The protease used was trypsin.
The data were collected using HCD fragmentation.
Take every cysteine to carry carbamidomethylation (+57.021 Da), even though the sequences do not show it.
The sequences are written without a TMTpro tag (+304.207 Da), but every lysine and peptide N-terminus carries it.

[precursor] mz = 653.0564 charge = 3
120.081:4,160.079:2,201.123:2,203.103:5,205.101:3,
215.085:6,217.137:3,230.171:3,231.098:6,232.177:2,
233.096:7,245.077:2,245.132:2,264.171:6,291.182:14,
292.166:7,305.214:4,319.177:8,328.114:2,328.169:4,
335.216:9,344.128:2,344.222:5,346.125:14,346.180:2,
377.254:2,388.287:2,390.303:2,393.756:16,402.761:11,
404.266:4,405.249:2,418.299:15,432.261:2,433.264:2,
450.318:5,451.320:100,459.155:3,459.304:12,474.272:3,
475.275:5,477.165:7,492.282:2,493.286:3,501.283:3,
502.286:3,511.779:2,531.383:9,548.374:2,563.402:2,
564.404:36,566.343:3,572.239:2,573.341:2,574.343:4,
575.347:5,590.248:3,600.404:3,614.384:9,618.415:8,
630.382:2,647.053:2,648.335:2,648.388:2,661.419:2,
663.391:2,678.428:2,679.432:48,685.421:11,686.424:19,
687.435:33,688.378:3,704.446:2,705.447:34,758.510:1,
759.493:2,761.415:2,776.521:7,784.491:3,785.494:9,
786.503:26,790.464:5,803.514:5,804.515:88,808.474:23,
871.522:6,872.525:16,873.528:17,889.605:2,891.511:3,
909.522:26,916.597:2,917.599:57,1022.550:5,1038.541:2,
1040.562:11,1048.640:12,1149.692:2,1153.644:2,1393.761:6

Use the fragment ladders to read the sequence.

The neutral mass of the precursor (m/z 653.0564, 3+) is 1956.147 Da.

The y series goes from the C-terminus, and its starting value is water plus a proton (19.018):
y1 451.320: +432.302 = K(+304.21)
y2 564.404: +113.084 = L/I
y3 679.432: +115.028 = D
y4 808.474: +129.042 = E
y5 909.522: +101.048 = T
y6 1040.562: +131.040 = M
y7 1153.644: +113.082 = L/I
Difference between MH+ and the last y ion: 803.51 = a stretch of undetermined residues

The b ions, taken from the N-terminus, build up from a proton (1.007):
b1 418.299: +417.292 = L/I with the terminal +304.21
b2 531.383: +113.084 = L/I
b3 618.415: +87.032 = S
b4 705.447: +87.032 = S
b5 804.515: +99.068 = V
b6 917.599: +113.084 = L/I
b7 1048.640: +131.041 = M
b8 1149.692: +101.052 = T
b10 1393.761: +244.069 = possibly D + E, or M(+15.99) + P
The whole peptide (MH+ - H2O) lies 545.38 above the last b ion, matching possibly K(+304.21) + L/I

Assigned peptide IISSVIMTEDIK, theoretical mass 1956.146 Da. The mass differences alone cannot distinguish L from I.

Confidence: 0.99
Ions assigned: {"201.12": "internal-IS", "203.10": "internal-TE-CO", "205.10": "internal-MT-CO", "215.09": "internal-MT-H2O", "217.14": "internal-IM-CO", "231.10": "internal-TE", "233.10": "internal-MT", "245.08": "internal-ED", "245.13": "internal-IM", "305.21": "intact tag", "328.11": "internal-TED-H2O", "328.17": "internal-IMT-H2O", "346.13": "internal-TED", "346.18": "internal-IMT", "390.30": "a1", "418.30": "b1", "451.32": "y1", "477.17": "internal-MTED", "511.78": "y6-H2O 2+", "531.38": "b2", "564.40": "y2", "600.40": "b3-H2O", "618.42": "b3", "647.05": "prec-H2O 3+", "661.42": "y3-H2O", "679.43": "y3", "687.44": "b4-H2O", "705.45": "b4", "776.52": "a5", "786.50": "b5-H2O", "790.46": "y4-H2O", "804.52": "b5", "808.47": "y4", "889.61": "a6", "891.51": "y5-H2O", "909.52": "y5", "917.60": "b6", "1022.55": "y6-H2O", "1040.56": "y6", "1048.64": "b7", "1149.69": "b8", "1153.64": "y7", "1393.76": "b10"}